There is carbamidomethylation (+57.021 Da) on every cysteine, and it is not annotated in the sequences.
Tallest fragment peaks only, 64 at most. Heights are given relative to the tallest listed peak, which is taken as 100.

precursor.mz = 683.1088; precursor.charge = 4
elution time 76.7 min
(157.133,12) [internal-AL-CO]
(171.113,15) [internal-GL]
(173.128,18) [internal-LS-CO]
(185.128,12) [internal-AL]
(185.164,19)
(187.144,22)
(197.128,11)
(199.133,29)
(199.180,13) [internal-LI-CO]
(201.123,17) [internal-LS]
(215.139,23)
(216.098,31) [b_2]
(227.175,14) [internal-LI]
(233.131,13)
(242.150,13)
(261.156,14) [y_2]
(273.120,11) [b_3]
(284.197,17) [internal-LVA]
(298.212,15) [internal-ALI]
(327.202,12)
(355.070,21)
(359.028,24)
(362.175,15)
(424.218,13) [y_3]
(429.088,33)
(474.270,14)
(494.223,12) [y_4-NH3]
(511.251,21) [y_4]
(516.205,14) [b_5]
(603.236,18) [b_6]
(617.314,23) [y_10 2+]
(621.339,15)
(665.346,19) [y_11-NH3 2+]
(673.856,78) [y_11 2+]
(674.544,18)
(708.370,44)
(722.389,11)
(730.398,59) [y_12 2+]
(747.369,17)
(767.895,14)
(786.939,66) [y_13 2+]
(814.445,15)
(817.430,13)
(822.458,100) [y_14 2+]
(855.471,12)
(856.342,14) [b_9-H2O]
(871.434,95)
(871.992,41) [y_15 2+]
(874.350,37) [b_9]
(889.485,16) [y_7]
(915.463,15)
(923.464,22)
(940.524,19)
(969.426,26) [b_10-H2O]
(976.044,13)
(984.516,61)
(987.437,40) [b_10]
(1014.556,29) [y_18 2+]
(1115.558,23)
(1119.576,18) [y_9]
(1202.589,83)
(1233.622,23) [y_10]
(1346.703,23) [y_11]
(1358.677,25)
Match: SQGDQSVDGLVALILNTEHKLSYNK, probability 0.99
Formula: C118H193N33O41
Mass error: +1.1 ppm
Share of listed intensity explained: 54%
Backbone bonds with an ion: 17 of 24
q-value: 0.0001
Protein: Exosome complex component RRP45 (Rrp45, Q8T4A9)
Residues: 283-307
Species: Drosophila melanogaster
Precursor neutral mass: 2728.406 Da

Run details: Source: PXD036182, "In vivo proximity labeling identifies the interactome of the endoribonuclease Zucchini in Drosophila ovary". Sample species: Drosophila melanogaster. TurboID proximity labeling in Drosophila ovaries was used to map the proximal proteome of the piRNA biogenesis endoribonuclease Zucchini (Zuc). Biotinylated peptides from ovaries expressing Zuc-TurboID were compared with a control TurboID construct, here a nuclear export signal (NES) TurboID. Conditions of this sample: material: ovary; genotype: transgenic Zucchini-TurboID; treatment: bait: Zucchini-TurboID; extract: streptavidin-enriched biotinylated peptides. Enzyme used for proteolysis: trypsin. These are HCD spectra acquired on Orbitrap Eclipse.